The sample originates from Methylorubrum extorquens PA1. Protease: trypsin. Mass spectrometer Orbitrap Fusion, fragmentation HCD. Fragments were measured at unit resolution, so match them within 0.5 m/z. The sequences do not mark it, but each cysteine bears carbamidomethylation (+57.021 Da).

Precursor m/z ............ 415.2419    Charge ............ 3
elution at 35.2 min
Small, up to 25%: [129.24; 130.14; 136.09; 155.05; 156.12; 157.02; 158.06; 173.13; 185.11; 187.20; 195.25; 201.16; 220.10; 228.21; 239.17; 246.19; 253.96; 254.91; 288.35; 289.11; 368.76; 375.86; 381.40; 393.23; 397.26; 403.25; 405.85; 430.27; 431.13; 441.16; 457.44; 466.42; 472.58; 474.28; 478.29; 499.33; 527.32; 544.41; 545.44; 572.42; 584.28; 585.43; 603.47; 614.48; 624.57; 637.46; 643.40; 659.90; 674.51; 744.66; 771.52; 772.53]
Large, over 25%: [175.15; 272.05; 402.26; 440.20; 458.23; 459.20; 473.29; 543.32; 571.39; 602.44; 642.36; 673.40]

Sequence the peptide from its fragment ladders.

Precursor at m/z 415.2419 and 3+, hence neutral mass 1242.704 Da.

y series, C-terminal residue first, counted from water plus a proton (19.018):
y1 175.15: +156.13 = R
y2 289.11: +113.96 = N
y3 402.26: +113.15 = L/I
y4 473.29: +71.03 = A
y5 602.44: +129.15 = E
y6 673.40: +70.96 = A
Beyond the last y ion, up to the whole peptide (MH+): 570.31 = a gap that this step does not resolve

b series, reading in from the N-terminus, initial value a proton (1.007):
b? 458.23: +457.22 = a gap that this step does not resolve
b? 571.39: +113.16 = L/I
b? 642.36: +70.97 = A
b? 771.52: +129.16 = E

Together the steps give {457.22}LAEALNR, with each open stretch written as its mass. L is written for L/I.

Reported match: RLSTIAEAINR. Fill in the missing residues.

Gap 457.22 -> RLST (457.265)
Peptide mass: 1242.704 Da (calculated).

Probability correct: 99%
Identified fragments: y1 = 175.15, y2 = 289.11, y3 = 402.26, y4 = 473.29, y5 = 602.44, y6 = 673.40, b4 = 458.23, b5 = 571.39, b6 = 642.36, b7 = 771.52, b9^2 = 478.29, a4 = 430.27, y3 13C = 403.25, b4 13C = 459.20, y4 13C = 474.28, b5 13C = 572.42, y5 13C = 603.47, b6 13C = 643.40, y6 13C = 674.51